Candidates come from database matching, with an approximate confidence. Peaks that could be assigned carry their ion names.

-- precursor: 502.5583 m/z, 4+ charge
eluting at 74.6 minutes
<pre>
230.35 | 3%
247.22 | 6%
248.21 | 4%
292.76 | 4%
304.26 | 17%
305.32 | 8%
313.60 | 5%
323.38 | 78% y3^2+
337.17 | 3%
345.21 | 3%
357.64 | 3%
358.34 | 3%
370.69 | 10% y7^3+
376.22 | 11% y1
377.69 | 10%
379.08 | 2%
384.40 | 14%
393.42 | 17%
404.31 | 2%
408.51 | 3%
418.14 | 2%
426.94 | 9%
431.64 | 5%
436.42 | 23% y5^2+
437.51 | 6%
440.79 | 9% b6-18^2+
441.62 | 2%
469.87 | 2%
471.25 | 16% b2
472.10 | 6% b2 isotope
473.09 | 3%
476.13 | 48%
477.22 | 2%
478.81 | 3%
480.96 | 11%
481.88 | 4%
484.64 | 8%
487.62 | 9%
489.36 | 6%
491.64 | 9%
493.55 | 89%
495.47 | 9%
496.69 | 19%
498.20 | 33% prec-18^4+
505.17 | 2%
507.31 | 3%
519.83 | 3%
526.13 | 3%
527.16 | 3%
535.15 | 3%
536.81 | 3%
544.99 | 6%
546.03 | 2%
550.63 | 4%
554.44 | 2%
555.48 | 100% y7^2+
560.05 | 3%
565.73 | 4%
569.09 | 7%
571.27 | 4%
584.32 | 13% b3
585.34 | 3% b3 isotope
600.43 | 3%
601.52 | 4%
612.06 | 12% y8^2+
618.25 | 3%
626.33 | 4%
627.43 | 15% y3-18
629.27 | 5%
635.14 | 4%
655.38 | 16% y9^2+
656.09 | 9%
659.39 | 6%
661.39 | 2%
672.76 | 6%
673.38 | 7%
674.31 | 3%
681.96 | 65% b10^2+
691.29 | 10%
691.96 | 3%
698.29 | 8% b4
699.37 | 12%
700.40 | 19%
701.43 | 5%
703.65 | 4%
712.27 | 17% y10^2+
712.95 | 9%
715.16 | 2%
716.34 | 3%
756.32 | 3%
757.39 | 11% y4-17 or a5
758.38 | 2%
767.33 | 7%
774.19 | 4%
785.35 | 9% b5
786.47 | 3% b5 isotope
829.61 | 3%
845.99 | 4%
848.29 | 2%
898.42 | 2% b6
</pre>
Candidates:
#1 (tmt)-QLLNSITHPEIRK(tmt) - confident, 99%
Molecular formula: C84[13C]8H157N23[15N]2O24 | Theoretical neutral mass: 2006.2042 Da | Precursor error: -0.1 ppm | Share of listed intensity explained: 46% | Organism: Mus musculus | Residues the ladder does not order: Q1-L2, T7-H8, P9-E10, I11-R12

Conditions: The origin of the sample is Mus musculus. Proteins were digested with trypsin. Fragmentation used: CID. Expect fragment mass errors of up to 0.5 m/z.